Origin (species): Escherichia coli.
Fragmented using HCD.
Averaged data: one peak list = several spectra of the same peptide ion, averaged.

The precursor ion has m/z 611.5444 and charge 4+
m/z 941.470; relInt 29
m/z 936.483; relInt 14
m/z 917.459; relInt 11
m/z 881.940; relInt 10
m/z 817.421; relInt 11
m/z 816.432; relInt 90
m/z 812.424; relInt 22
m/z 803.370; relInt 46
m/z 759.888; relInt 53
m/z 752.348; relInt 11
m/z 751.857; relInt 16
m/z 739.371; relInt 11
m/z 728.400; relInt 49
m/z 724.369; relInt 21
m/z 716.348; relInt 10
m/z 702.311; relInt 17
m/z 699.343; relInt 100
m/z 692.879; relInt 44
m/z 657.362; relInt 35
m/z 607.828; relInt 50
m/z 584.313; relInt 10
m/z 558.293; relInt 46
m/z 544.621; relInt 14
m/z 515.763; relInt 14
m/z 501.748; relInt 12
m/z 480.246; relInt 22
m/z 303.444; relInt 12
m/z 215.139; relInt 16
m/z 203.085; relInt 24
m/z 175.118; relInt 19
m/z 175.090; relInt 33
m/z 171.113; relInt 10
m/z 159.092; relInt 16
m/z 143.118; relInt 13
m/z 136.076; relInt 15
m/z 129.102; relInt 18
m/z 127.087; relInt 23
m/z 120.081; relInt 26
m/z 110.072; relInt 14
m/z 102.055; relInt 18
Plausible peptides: {"LRDAGADIEVGEDWISLDM[Oxidation]HGK": "fairly confident"}
Calculated mass: 2442.1485 Da
Intensity explained: 35%
Bonds covered: 7 of 21
From protein: UDP-N-acetylglucosamine 1-carboxyvinyltransferase (murA, P0A749)
Position in protein: 266-287
Organism: Escherichia coli
Residues the ladder does not order: L1-A6, G11-I15, L17-K22
Peaks accounted for:
102.055 imm(E)
110.072 imm(H)
127.087 b2-NH3^2+
129.102 y1-H2O
159.092 imm(W)
584.313 b6
699.343 b7
702.311 y12^2+
716.348 y6
739.371 y7-CH4SO
751.857 y13^2+
752.348 y13^2+ 13C
803.370 y7
812.424 b8
941.470 b9